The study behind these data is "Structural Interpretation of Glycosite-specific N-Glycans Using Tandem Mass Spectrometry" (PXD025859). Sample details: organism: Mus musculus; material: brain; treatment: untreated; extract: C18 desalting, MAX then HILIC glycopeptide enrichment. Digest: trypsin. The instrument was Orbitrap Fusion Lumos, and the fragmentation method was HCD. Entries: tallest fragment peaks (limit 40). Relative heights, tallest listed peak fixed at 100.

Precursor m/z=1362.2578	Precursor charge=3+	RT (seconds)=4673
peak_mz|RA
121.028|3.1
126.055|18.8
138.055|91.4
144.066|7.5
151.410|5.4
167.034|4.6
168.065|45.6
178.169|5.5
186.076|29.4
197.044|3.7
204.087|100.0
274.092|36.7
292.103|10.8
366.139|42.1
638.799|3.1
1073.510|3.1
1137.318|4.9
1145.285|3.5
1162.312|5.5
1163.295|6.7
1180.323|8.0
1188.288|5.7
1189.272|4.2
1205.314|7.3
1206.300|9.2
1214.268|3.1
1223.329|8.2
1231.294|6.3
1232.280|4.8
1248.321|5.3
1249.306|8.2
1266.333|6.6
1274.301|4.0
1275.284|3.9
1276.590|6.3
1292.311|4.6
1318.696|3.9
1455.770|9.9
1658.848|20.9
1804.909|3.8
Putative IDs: no confident match